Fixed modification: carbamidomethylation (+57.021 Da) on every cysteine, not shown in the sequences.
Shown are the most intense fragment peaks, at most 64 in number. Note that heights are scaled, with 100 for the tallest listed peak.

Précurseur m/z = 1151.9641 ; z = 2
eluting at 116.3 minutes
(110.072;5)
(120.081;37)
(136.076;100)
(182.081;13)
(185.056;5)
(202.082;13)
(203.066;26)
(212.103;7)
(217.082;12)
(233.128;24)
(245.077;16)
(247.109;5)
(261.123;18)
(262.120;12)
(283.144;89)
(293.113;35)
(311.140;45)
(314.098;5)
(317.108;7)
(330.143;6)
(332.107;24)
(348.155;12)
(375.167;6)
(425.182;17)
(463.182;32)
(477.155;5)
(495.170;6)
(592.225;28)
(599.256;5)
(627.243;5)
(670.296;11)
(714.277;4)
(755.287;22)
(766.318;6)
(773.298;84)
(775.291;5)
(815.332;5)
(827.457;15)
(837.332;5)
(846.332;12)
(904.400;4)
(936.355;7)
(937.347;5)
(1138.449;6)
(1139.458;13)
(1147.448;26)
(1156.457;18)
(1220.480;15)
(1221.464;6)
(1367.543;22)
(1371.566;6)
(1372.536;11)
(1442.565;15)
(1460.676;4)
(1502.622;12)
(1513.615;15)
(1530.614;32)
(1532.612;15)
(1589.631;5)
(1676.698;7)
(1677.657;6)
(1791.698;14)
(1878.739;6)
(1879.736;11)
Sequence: YFNSDSFASHPNYPYSDEY
Conf.: 99%
Formula: C106H131N23O36
Theoretical neutral mass: 2301.9127 Da
Precursor error: +0.4 ppm
Matched intensity: 87%
From protein: Aldo-keto reductase family 1 member C3 (AKR1C3, P42330)
Position in protein: 305-323
Organism: Homo sapiens
Observed mass: 2301.914 Da
Identified fragments: 182.08 y1+, 773.30 y6+, 936.36 y7+, 1147.45 y9+, 1371.57 y11+, 1442.57 y12+, 1589.63 y13+, 1676.70 y14+, 1791.70 y15+, 1878.74 y16+, 311.14 b2+, 425.18 b3+, 627.24 b5+, 714.28 b6+, 1156.46 b10+, 1367.54 b12+, 1530.61 b13+, 293.11 y2-H2O+, 495.17 y4-H2O+, 755.29 y6-H2O+, 1138.45 b10-H2O+, 1139.46 b10-NH3+, 1513.62 b13-NH3+, 283.14 a2+, 1502.62 a13+, 185.06 SD-H2O internal, 202.08 NS internal, 203.07 SD internal, 212.10 PN internal, 217.08 DE-CO internal, 233.13 YP-CO internal, 245.08 DE internal, 261.12 YP internal, 262.12 FN internal, 314.10 SDE-H2O internal, 317.11 NSD internal, 330.14 PYS-H2O internal, 332.11 SDE internal, 348.16 PYS internal, 375.17 PNY internal, 463.18 PYSD internal, 592.23 PYSDE internal, 110.07 Imm-H, 120.08 Imm-F, 136.08 Imm-Y, 1879.74 y16+ iso1

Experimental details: The sample derives from Homo sapiens. The sample: method: Q Exactive, LC-MS/MS. MS2 fragmentation method: HCD.